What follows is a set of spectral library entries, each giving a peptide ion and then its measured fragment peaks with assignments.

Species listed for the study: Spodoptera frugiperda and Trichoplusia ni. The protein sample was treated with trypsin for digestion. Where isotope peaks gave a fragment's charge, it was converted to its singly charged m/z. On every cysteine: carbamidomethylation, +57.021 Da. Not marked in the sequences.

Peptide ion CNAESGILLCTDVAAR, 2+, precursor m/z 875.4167
(232.140, 100);(175.119, 39) y(1);(1018.535, 29) y(9);(275.081, 23) b(2);(1275.676, 23) y(12)
(858.409, 23);(346.117, 23) b(3);(429.211, 18);(417.177, 18);(792.364, 17) y(7)
(905.450, 17) y(8);(832.394, 16);(136.076, 15);(416.262, 14) y(4);(1120.577, 14)
(1188.643, 13) y(11);(110.072, 12);(120.081, 11);(288.135, 11);(1084.624, 10)
(1145.488, 10);(174.067, 10);(147.113, 10);(158.092, 10) y(1)-NH3;(633.299, 10)
(129.102, 10);(133.043, 10) a(1);(1404.721, 9) y(13);(805.473, 9);(155.081, 9)
(359.145, 8);(230.059, 8);(254.150, 8);(399.166, 7);(169.134, 7)
(258.054, 7) b(2)-NH3;(246.156, 7) y(2);(686.325, 7);(730.361, 6);(952.487, 6)
How sure: near certain, 99%

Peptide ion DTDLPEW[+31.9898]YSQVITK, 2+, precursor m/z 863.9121
(332.109, 100) b(3);(263.139, 96);(314.099, 95) b(3)-H2O;(1282.632, 93) y(10);(199.071, 67) b(2)-H2O
(120.081, 49);(202.082, 41);(129.102, 39) y(1)-H2O;(147.113, 34) y(1);(445.172, 31) int PEW[+31.9898]
(248.161, 30) y(2);(136.076, 29) immonium Y;(217.082, 29) b(2);(922.392, 25);(823.325, 20) int PEW[+31.9898]YSQ
(227.102, 20) int PE;(608.236, 19) int PEW[+31.9898]Y;(189.087, 18) a(2);(175.119, 18);(130.086, 18) y(1)-NH3
(1411.669, 17);(110.072, 17);(201.124, 16);(199.108, 15) int PE-CO;(675.405, 13) y(6)
(361.248, 13) y(3);(911.454, 12);(838.467, 11) y(7);(314.136, 11);(260.197, 11)
(1056.543, 11) y(8);(580.239, 11);(817.345, 11);(1209.611, 11);(1185.585, 11) y(9)
(315.167, 10) int SQV;(805.310, 10);(261.122, 10);(1108.555, 10);(993.542, 9)
How sure: very likely, 90%

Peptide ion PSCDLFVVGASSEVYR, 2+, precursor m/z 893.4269
(967.484, 100) y(9);(868.415, 99) y(8);(460.149, 80) b(4);(1066.553, 75) y(10);(1213.621, 73) y(11)
(175.119, 31) y(1);(545.239, 25) a(5);(573.234, 24) b(5);(327.112, 23) b(3)-H2O;(120.081, 23) immonium F
(1326.703, 22) y(12);(720.299, 19) b(6);(692.310, 18) a(6);(740.354, 18) y(6);(185.092, 18) b(2)
(363.096, 17) int SCD;(389.149, 15) int CDL;(133.043, 15) immonium C(cam);(811.393, 14) y(7);(276.065, 13) int CD
(505.232, 13);(157.097, 13) a(2);(1441.734, 13) y(13);(110.072, 13);(787.416, 12)
(345.123, 12) b(3);(437.251, 12) y(3);(442.139, 11) b(4)-H2O;(136.076, 11) immonium Y;(197.128, 11)
(129.102, 10);(147.113, 10);(702.294, 9) b(6)-H2O;(169.134, 9);(819.369, 8) b(7)
(555.222, 8) b(5)-H2O;(340.189, 7);(211.144, 7);(1601.762, 6) y(14);(338.182, 6) y(2)
How sure: near certain, 99%

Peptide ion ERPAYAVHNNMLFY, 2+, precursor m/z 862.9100
(1152.553, 100) b(10);(1283.593, 35) b(11);(1038.512, 27) b(9);(924.468, 21) b(8);(369.152, 20)
(1124.560, 19) a(10);(787.410, 19) b(7);(311.135, 19);(1135.532, 17) b(10)-NH3;(1255.598, 17) a(11)
(110.072, 13) immonium H;(1160.616, 12);(932.505, 11);(136.076, 10) immonium Y;(120.081, 10) immonium F
(1107.536, 9);(269.124, 9) b(2)-NH3;(286.151, 8) b(2);(1031.571, 8);(1266.572, 8) b(11)-NH3
(759.416, 8) a(7);(241.094, 7);(258.120, 7);(602.387, 7);(147.113, 7)
(1259.683, 7);(567.775, 6) b(10)-H2O(2+);(688.343, 6) b(6);(1238.573, 6);(424.220, 6) y(3)-H2O
(1207.595, 6);(229.093, 6) int NN;(240.098, 5);(896.475, 5) a(8);(129.102, 5)
(260.197, 5);(1023.515, 5);(396.224, 5);(1351.649, 5);(468.220, 5)
How sure: near certain, 98%

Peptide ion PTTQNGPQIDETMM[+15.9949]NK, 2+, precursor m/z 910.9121
(847.431, 100);(282.142, 95) b(3)-H2O;(884.349, 58) y(7);(226.119, 50) int PQ;(129.102, 49) y(1)-H2O
(820.350, 49) y(7)-CH4SO;(261.156, 49) y(2);(1222.547, 47) y(10);(408.190, 47) y(3);(171.113, 46) a(2)
(199.108, 46) b(2);(1215.564, 45) y(11)-CH4SO;(1158.545, 44) y(10)-CH4SO;(181.097, 42) b(2)-H2O;(1279.567, 39) y(11)
(640.281, 37) y(5);(230.113, 36) int TQ;(539.233, 30) y(4);(1329.609, 29) y(12)-CH4SO;(344.195, 28) y(3)-CH4SO
(542.260, 27) b(5);(147.113, 27) y(1);(317.181, 25);(447.207, 25);(428.216, 24) b(4)
(705.326, 23) y(6)-CH4SO;(475.234, 22) y(4)-CH4SO;(997.437, 22) y(8);(576.280, 22) y(5)-CH4SO;(446.207, 21)
(769.323, 19) y(6);(582.261, 18);(525.232, 17) b(5)-NH3;(410.203, 16) b(4)-H2O;(564.245, 16)
(244.129, 16) y(2)-NH3;(212.103, 15) int TQ-H2O;(532.296, 15);(264.133, 15);(933.430, 15) y(8)-CH4SO
How sure: very likely, 90%
Alternative assignments: PTTQNGPQIDETM[+15.9949]MNK (long shot, 10%)